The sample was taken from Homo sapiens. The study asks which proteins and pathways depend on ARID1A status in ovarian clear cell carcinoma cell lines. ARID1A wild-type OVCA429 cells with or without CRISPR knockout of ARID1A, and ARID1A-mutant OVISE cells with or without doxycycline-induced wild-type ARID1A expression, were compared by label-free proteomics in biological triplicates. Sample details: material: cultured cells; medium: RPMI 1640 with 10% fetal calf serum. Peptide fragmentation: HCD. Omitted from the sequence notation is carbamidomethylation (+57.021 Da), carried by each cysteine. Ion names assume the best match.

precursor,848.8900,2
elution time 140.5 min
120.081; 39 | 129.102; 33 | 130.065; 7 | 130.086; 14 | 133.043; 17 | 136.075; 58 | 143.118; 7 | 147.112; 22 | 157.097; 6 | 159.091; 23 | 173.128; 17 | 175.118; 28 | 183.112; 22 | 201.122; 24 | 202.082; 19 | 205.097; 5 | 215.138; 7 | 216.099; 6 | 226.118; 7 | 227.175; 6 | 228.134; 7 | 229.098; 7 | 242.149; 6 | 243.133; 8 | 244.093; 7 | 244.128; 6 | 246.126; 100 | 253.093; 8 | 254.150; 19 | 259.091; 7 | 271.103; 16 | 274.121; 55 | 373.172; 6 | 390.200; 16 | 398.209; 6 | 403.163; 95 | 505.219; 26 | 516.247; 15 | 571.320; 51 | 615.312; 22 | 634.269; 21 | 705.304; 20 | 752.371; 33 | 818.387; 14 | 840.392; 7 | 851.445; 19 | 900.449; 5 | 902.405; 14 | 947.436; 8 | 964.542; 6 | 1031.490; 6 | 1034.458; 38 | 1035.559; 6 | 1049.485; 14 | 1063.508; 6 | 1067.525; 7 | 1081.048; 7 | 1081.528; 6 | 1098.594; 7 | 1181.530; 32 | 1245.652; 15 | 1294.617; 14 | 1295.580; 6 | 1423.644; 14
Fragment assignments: 120.081 Imm-F; 133.043 a1; 215.138 internal LE-28; 243.133 internal LE; 244.093 y2-18; 244.128 internal DK; 246.126 a2; 274.121 b2; 373.172 y3-17; 390.200 y3; 403.163 b3; 505.219 y4; 516.247 b4; 634.269 y5; 705.304 y6; 818.387 y7; 947.436 y8; 1034.458 y9; 1063.508 b9; 1181.530 y10; 1294.617 y11; 1423.644 y12
Top hit: CLELFSELAEDKEN
P(correct): 99%
Modified residues: only the fixed ones; Precursor mass error: -0.4 ppm; Matched intensity: 48%; Cleavages seen: 10 of 13; Taxon: Homo sapiens; Precursor neutral mass: 1695.765 Da; Residues whose order the peaks leave open: C1-L2, K12-N14